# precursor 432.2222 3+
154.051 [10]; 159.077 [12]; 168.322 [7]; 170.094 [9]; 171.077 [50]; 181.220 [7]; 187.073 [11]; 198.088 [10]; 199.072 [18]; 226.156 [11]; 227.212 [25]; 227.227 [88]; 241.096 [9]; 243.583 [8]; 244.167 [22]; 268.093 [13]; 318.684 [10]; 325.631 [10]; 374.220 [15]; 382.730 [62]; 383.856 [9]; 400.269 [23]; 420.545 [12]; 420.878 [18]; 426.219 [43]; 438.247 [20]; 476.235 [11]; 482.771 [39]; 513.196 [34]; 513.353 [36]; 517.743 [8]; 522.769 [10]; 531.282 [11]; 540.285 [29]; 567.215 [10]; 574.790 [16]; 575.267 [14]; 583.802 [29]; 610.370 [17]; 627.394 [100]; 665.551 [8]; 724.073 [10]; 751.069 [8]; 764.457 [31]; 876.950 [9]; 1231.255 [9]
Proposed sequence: QSDAEHNIRPK - firm
Modifications: none; Molecular formula: C53H87N19O19; Calculated mass: 1293.6426 Da; Precursor mass error: +1.7 ppm; Intensity explained: 61%; Species: Danio rerio; Residues whose order the peaks leave open: A4-E5, P10-K11
Peak identities: int. DA-CO at 159.077, int. DA at 187.073, b2-H2O at 198.088, b2-NH3 at 199.072, y2-H2O at 226.156, y2 at 244.167, b6-H2O++ at 325.631, y6-NH3++ at 374.220, y6++ at 382.730, y3 at 400.269, prec-H2O+++ at 426.219, y7-H2O++ at 438.247, y8++ at 482.771, b5-H2O at 513.196, y4 at 513.353, b9-NH3++ at 517.743, y9-H2O++ at 531.282, y9++ at 540.285, y10++ at 583.802, y5-NH3 at 610.370, y5 at 627.394, y6 at 764.457

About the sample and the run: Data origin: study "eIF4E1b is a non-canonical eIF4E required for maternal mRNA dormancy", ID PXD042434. Taxonomy: Danio rerio. For digestion, trypsin was used. For these spectra the fragmentation method was HCD.